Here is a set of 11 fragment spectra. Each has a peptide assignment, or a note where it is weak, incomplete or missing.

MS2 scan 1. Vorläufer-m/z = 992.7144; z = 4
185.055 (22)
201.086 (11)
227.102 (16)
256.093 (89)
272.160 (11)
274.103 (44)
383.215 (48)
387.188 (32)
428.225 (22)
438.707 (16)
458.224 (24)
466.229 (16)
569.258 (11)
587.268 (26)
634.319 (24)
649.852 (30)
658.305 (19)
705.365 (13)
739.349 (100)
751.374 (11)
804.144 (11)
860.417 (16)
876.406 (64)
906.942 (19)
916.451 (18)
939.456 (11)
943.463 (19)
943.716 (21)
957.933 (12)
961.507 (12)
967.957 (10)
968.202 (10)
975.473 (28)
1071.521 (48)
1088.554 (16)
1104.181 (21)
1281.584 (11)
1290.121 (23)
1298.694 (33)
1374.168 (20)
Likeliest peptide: no confident match

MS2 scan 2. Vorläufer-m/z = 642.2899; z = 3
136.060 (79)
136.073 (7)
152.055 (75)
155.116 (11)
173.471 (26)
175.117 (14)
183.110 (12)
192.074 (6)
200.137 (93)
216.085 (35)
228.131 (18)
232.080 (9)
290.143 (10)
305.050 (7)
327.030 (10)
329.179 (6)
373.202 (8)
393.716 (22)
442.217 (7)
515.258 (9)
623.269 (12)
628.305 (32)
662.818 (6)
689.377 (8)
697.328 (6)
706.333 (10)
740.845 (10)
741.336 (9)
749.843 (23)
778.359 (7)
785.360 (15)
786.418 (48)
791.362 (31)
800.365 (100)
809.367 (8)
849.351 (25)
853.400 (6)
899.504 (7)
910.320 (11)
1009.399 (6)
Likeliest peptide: NITSSS[+79.9663]PERHIFGEDR
Confidence: 0.95
Other candidates: none
PTMs: phosphorylation on S6 | Share of listed intensity explained: 42% | Stretches of unproven order: N1-I2, S4-S6, P7-E8, R9-I11, F12-E14
Peak labels:
y1	175.12
a2	200.14
b2	228.13
y2	290.14
b3	329.18
y8^2	515.26
y5	623.27
y10^2	628.31
y11-H3PO4^2	662.82
y12-H3PO4^2	706.33
y13-H3PO4^2	749.84
y14-H3PO4^2	800.37
y14^2	849.35

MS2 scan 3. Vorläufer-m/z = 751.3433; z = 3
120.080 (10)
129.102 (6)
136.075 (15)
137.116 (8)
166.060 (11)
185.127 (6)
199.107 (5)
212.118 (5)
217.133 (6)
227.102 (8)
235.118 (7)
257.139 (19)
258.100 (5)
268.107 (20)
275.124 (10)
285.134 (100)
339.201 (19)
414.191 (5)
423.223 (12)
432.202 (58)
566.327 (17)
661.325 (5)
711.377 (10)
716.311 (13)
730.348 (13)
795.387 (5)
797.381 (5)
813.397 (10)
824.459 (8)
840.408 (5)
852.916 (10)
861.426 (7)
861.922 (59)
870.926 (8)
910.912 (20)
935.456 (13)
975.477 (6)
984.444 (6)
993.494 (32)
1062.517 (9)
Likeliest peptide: FHFPPLDTHS[+79.9663]PTNDVQPGR[+10.0083]
Confidence: 0.98
Other candidates: none
PTMs: phosphorylation on S10 and a heavy SILAC label on R19 | Share of listed intensity explained: 69% | Stretches of unproven order: F1-H2, P4-S10, P11-D14, V15-Q16, P17-G18
Peak labels:
F immonium	120.08
y1	185.13
int(PT)	199.11
a2	257.14
b2	285.13
y3	339.20
b3-H2O	414.19
int(PPLD)	423.22
b3	432.20
y5	566.33
int(PPLDTH)	661.33
y15-H3PO4^2	813.40
y16-H3PO4^2	861.92
y16^2	910.91
y17-H3PO4^2	935.46
y9-H2O	975.48
y17^2	984.44
y9	993.49
y10-H3PO4	1062.52

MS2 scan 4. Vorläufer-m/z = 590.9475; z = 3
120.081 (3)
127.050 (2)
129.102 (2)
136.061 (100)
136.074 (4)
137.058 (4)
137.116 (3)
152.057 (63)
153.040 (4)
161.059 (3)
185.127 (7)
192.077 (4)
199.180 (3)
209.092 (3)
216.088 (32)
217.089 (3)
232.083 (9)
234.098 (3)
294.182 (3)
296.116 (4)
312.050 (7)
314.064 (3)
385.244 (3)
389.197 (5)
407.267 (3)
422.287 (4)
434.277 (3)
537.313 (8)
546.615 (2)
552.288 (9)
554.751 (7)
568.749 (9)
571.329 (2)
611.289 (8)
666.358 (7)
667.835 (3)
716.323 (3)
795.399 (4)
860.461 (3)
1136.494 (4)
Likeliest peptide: QPLLLS[+79.9663]EDEEDTK[+8.0142]R[+10.0083]
Confidence: 0.99
Other candidates: none
PTMs: phosphorylation on S6, a heavy SILAC label on K13 and a heavy SILAC label on R14 | Share of listed intensity explained: 16% | Stretches of unproven order: Q1-D8, T12-K13
Peak labels:
y1	185.13
b2-NH3	209.09
y6-H2O^2	389.20
y3	422.29
b4-H2O	434.28
y4	537.31
y9-H3PO4^2	554.75
y10-H3PO4^2	611.29
y5	666.36
y11-H3PO4^2	667.84
y6	795.40

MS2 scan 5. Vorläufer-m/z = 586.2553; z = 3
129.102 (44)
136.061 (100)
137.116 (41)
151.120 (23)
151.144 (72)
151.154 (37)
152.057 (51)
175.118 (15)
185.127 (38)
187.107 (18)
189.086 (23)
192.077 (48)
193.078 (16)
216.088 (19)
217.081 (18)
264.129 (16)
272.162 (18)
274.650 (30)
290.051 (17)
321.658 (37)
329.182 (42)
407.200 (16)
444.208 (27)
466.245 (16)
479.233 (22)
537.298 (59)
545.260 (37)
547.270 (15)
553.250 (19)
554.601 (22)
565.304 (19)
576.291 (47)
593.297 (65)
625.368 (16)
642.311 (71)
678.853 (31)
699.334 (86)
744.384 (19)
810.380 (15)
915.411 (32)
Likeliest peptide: K[+8.0142]DTGS[+79.9663]PPASEGPTDGSR[+10.0083]
Confidence: 0.90
Other candidates: K[+8.0142]DT[+79.9663]GSPPASEGPTDGSR[+10.0083], 0.05
Too few site-determining ions to place the modification firmly.
PTMs: a heavy SILAC label on K1, phosphorylation on S5 and a heavy SILAC label on R17 | Share of listed intensity explained: 36% | Stretches of unproven order: K1-A8, S9-E10
Peak labels under the best match:
y1	185.13
y5-H2O^2	264.13
y2	272.16
y6^2	321.66
y3	329.18
y4	444.21
b5-H3PO4	479.23
y5	545.26
b6-H3PO4	576.29
y6	642.31
y7	699.33
b8-H3PO4	744.38
y9	915.41

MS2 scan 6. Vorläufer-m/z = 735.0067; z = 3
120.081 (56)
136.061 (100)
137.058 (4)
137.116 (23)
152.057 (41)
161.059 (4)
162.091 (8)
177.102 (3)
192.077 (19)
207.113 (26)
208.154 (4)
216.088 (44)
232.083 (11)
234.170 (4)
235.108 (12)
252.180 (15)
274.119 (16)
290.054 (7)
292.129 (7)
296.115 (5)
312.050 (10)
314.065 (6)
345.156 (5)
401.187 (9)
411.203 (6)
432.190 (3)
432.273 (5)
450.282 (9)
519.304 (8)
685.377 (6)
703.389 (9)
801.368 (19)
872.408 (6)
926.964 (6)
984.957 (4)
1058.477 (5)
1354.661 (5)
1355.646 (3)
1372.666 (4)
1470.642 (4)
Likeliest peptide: unknown

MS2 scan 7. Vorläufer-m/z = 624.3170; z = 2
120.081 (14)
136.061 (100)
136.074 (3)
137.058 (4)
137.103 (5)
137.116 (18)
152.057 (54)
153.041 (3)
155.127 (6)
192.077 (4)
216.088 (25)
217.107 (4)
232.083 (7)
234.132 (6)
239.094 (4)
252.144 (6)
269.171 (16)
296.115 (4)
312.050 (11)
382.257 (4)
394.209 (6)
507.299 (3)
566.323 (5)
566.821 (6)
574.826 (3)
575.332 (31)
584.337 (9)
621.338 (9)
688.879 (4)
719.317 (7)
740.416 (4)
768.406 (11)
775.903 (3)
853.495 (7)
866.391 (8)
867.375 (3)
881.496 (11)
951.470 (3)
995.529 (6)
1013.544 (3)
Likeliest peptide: R[+10.0083]ASS[+79.9663]LNFLNK[+8.0142]
Confidence: 0.65
Other candidates: R[+10.0083]AS[+79.9663]SLNFLNK[+8.0142], 0.35
Too few site-determining ions to place the modification firmly.
Peak labels under the best match:
F immonium	120.08
y1-H2O	137.12
y1	155.13
y2-NH3	252.14
y2	269.17
y3	382.26
b4-H3PO4	394.21
b5-H3PO4	507.30
precursor-H3PO4^2	575.33
b6-H3PO4	621.34
b6	719.32
b7-H3PO4	768.41
b7	866.39
b8-H3PO4	881.50
b9-H3PO4	995.53

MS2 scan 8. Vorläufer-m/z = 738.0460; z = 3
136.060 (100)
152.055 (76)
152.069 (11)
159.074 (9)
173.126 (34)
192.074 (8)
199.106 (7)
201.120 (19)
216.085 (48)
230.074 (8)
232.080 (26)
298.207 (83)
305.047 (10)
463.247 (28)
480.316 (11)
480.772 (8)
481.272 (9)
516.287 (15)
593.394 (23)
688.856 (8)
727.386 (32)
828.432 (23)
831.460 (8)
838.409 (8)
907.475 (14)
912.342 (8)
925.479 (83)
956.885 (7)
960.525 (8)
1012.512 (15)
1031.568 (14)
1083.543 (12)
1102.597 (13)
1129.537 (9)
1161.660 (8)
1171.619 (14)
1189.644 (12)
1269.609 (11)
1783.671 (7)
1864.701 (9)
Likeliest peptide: unidentified

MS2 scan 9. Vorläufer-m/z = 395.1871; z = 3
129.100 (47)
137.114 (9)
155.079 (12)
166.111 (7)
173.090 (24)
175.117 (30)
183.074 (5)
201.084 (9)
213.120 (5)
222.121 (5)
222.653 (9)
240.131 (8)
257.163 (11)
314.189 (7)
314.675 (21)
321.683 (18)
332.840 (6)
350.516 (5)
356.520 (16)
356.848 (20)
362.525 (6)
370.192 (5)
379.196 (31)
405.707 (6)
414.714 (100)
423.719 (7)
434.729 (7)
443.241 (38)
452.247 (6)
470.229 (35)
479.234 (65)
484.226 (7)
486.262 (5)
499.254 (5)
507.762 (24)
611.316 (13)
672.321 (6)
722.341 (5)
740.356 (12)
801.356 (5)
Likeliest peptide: KEAEDS[+79.9663]LRR
Confidence: 0.99
Other candidates: none
PTMs: phosphorylation on S6 | Share of listed intensity explained: 53% | Stretches of unproven order: K1-D5
Peak labels:
y2^2	166.11
int(EA-CO)	173.09
y1	175.12
int(EA-H2O)	183.07
int(EA)	201.08
y3^2	222.65
b2-H2O	240.13
y4-H3PO4^2	257.16
y2-NH3	314.19
y5-H3PO4^2	314.68
precursor-H3PO4^3	362.53
y6-H3PO4^2	379.20
y7-H3PO4^2	414.71
y8-H3PO4^2	479.23
y4	611.32

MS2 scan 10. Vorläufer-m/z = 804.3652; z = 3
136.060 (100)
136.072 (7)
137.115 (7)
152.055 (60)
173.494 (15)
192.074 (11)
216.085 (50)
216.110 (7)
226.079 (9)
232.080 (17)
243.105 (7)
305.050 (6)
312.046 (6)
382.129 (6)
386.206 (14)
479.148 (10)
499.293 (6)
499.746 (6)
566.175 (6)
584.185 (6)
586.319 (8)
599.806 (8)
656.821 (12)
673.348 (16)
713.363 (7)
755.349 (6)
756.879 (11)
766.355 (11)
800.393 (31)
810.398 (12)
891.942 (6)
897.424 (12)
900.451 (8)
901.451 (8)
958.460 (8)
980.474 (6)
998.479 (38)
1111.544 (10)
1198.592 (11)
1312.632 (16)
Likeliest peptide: QNS[+79.9663]SDSISSLNSITSHSSIGSSK[+8.0142]
Confidence: 0.50
Other candidates: QNSS[+79.9663]DSISSLNSITSHSSIGSSK[+8.0142], 0.40; QNSSDS[+79.9663]ISSLNSITSHSSIGSSK[+8.0142], 0.05
Too few site-determining ions to place the modification firmly.
Peak labels under the best match:
y1-H2O	137.12
b2-NH3	226.08
b2	243.11
y4	386.21
y5	499.29
y10^2	499.75
y6	586.32
y12^2	599.81
y13^2	656.82
y7	673.35
y14^2	713.36
y15^2	756.88
y16^2	800.39
y8	810.40
y18-NH3^2	891.94
y9	897.42
y18^2	900.45
y10-H2O	980.47
y10	998.48
y12	1198.59
y13	1312.63

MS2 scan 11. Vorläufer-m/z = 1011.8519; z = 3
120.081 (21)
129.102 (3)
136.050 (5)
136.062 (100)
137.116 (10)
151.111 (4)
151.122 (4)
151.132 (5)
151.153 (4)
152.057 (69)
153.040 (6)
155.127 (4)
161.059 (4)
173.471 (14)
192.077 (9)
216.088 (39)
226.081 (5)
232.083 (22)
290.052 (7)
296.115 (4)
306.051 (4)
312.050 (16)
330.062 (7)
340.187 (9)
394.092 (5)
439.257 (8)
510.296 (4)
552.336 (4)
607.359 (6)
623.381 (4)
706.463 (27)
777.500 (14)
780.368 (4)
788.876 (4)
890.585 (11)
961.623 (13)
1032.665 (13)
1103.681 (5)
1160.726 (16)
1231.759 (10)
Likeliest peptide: no peptide assigned

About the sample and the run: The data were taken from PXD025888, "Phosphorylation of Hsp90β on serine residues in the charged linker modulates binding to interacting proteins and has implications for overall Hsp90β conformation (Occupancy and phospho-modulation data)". The specimen is from Homo sapiens. Note that the instrument was Orbitrap Fusion.